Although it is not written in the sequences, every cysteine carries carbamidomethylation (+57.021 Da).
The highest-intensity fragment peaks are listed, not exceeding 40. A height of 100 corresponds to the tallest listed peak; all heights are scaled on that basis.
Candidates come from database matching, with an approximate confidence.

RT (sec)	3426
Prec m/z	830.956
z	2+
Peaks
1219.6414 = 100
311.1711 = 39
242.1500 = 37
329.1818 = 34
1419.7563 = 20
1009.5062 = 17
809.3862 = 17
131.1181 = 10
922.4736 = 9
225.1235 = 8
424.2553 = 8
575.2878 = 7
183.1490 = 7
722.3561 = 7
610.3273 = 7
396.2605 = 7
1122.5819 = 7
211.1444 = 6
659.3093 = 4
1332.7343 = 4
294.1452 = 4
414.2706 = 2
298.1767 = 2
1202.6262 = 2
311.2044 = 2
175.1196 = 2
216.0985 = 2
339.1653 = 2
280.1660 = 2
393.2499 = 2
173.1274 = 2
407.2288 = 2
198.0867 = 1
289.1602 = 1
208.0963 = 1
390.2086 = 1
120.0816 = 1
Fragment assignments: [(175.12, "y(1) +R"), (289.16, "y(3) +GG"), (390.21, "y(4) +T"), (575.29, "y(6) +GQ"), (722.36, "y(7) +F"), (809.39, "y(8) +S"), (922.47, "y(9) +L"), (1009.51, "y(10) +S"), (1122.58, "y(11) +L"), (1219.64, "y(12) +P"), (610.33, "y(12)++"), (1332.73, "y(13) +L"), (1419.76, "y(14) +S"), (242.15, "b(2) +LQ"), (329.18, "b(3) +S"), (1202.63, "y(12)-NH3"), (225.12, "b(2)-NH3"), (311.17, "b(3)-H2O"), (424.26, "b(4)-H2O"), (183.15, "int LP-CO"), (198.09, "int QS-H2O"), (211.14, "int LP"), (216.10, "int QS"), (280.17, "int SLP-H2O"), (298.18, "int SLP"), (120.08, "imm F")]
Likeliest peptide: LQSLPLSLSFGQTGGR 0.99
Chemical formula: C73H121N21O23 | Calculated mass: 1659.8944 Da | Matched intensity: 90% | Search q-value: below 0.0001 | Organism: Caulobacter vibrioides | Measured neutral mass: 1659.897 Da

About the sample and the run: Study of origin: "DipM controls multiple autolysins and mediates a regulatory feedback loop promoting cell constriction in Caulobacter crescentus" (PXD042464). Sample source (organism): Caulobacter vibrioides. Sample details: strain: NA1000 derivative; material: cells; extract: anti-FLAG co-immunoprecipitation after formaldehyde crosslinking. The enzyme used for digestion was trypsin. The instrument was Q Exactive Plus, and the fragmentation method was HCD.